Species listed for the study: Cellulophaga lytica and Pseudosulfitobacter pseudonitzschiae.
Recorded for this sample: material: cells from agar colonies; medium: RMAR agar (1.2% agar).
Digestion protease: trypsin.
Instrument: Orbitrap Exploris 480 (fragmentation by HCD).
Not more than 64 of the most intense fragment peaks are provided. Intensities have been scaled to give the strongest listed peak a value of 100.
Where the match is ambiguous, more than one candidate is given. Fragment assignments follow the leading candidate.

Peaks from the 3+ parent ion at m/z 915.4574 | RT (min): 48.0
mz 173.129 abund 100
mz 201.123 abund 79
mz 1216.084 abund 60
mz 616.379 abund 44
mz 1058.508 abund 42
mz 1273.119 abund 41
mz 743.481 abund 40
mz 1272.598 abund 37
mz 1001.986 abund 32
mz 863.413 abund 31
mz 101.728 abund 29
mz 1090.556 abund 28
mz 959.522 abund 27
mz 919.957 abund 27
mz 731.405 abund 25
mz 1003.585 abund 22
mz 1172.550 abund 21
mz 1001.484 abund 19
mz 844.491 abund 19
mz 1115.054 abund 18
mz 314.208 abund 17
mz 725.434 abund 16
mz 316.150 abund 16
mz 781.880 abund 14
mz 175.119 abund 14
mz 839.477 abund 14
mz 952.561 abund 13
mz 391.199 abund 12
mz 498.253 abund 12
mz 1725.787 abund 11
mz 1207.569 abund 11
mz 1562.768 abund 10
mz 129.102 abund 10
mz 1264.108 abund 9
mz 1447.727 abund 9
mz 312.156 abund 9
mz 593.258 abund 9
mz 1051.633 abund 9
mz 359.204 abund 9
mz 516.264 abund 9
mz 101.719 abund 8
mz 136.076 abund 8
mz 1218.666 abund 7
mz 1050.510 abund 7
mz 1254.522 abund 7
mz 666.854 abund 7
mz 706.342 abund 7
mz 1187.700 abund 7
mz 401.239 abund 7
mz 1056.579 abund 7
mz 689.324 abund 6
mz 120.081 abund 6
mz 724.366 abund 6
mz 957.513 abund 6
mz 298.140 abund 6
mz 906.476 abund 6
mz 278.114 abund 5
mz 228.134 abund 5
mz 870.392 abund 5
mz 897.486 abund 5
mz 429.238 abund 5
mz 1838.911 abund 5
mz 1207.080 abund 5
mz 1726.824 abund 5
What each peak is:
immonium Y: 136.076
a2+: 173.129
y1+: 175.119
b2+: 201.123
internal LN: 228.134
internal NY: 278.114
internal LSD-H2O: 298.140
b3+: 314.208
internal LSD: 316.150
internal LNY: 391.199
b4+: 401.239
internal LLSD: 429.238
b5-H2O+: 498.253
b5+: 516.264
y6+: 616.379
y12++: 666.854
y13++: 724.366
y7+: 731.405
y14++: 781.880
y8+: 844.491
y15++: 863.413
y16++: 919.957
y9+: 959.522
y17++: 1001.484
y17++ isotope: 1001.986
y18++: 1058.508
y10+: 1090.556
y19++: 1115.054
y20++: 1172.550
y21-H2O++: 1207.080
y21-NH3++: 1207.569
y21++: 1216.084
y11+: 1218.666
y22-NH3++: 1264.108
y22++: 1272.598
y13+: 1447.727
y14+: 1562.768
y15+: 1725.787
y16+: 1838.911
Proposed peptide: SLLSDLNYLYDDNKMDIDGTALVR, probability 99%
Modified residues: none | Chemical formula: C119H190N30O42S | Monoisotopic mass: 2743.3375 Da | Precursor mass error: +4.7 ppm | Observed mass: 2743.350 Da
Another precursor seems to contribute: MLGKVDELAVTTDSVAIPFVLGETIK, 3+, precursor 916.17. Ions: b9+ 957.513, y9+ 1003.585, b10+ 1056.579, y11+ 1187.700